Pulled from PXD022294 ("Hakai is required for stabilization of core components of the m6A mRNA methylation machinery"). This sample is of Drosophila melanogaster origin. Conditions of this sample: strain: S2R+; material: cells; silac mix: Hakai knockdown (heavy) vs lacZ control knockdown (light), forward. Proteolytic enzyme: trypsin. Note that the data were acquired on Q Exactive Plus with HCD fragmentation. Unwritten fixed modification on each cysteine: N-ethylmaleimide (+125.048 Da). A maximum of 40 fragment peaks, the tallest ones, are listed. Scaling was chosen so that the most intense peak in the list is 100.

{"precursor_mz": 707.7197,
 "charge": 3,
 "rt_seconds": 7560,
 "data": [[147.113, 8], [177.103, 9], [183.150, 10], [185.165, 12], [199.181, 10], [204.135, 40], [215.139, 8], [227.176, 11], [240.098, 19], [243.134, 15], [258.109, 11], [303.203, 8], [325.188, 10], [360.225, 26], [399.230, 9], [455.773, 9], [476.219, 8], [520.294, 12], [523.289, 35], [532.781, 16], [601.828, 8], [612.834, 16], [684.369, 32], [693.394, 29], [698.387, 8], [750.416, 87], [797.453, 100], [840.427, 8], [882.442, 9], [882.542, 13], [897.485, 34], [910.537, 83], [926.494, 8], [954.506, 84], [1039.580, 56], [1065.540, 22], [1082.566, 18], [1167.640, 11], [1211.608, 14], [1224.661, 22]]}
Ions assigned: 147.113 (y1); 204.135 (y2); 303.203 (y3); 360.225 (y4); 523.289 (y5); 693.394 (y7); 750.416 (y8); 897.485 (y9); 954.506 (y10); 1082.566 (y11); 1211.608 (y12); 684.369 (b6); 797.453 (b7); 399.230 (b7 2+); 910.537 (b8); 455.773 (b8 2+); 1039.580 (b9); 520.294 (b9 2+); 1167.640 (b10); 1224.661 (b11); 612.834 (b11 2+); 1065.540 (y11-NH3); 185.165 (a2); 882.542 (a8); 199.181 (internal-LL-CO); 215.139 (internal-EL-CO); 227.176 (internal-LL); 240.098 (internal-EQ-H2O); 243.134 (internal-EL); 258.109 (internal-EQ)
Proposed peptide: VIRGEELLEQGFGGIYGVGK
Posterior probability: 99%
Also possible: n/a
Modifications: none | Chemical formula: C96H153N25O29 | Precursor error: +5.0 ppm | Cleavages seen: 13 of 19 | Protein: Granny smith, isoform F (grsm, A0A0C4FEI8) | Stretches of unproven order: V1-E6, G14-I15